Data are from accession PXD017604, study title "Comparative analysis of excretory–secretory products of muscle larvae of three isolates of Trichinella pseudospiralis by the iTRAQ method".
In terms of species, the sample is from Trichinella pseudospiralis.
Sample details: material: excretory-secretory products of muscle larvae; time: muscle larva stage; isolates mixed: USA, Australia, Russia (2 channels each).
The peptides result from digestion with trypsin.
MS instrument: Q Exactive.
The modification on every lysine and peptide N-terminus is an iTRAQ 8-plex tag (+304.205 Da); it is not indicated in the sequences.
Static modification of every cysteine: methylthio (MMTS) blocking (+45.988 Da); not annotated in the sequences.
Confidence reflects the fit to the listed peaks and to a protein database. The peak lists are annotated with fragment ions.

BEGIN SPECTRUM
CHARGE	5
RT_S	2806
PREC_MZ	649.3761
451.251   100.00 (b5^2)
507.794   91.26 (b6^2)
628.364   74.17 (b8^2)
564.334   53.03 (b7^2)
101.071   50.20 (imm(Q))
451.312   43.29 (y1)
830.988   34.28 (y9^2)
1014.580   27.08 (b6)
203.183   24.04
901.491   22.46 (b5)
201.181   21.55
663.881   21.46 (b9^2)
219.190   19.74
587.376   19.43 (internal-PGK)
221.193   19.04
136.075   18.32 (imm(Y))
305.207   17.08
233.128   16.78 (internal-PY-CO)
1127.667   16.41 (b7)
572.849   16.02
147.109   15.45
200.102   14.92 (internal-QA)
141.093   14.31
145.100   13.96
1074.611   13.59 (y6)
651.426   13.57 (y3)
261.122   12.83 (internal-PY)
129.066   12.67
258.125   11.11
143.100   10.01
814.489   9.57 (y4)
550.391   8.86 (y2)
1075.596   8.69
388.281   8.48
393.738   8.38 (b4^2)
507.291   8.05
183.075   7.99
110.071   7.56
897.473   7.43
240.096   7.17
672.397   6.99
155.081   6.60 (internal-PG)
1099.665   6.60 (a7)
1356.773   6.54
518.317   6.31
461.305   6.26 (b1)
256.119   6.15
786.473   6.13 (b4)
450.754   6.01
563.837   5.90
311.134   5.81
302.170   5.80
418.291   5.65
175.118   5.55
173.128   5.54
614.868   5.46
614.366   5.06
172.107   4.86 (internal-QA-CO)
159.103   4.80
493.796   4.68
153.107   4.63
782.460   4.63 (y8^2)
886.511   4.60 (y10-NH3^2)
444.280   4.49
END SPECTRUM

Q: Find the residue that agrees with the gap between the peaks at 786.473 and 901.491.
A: Gap 115.018: aspartate (D), residue mass 115.027.

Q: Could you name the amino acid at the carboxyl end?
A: That is lysine (K).

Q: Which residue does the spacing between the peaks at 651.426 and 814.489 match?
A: The gap amounts to 163.063; the matching residue is tyrosine (Y) at residue mass 163.063.

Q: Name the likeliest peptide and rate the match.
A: RPLN(deam)DLIQAQQPGKPYYTVK (0.95)

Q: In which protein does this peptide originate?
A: Nudix hydrolase 6 (T4A_12454, A0A0V1ED69), residues 117 to 136 (not unique: other genes encoding it, 7).

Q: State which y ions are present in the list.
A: y1, y2, y3, y4, y6, y8 and y9.

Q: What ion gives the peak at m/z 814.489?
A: Peak at m/z 814.489, assigned y4: the last 4 residues (YTVK), charge 1+.

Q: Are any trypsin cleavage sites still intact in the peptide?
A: No site was missed.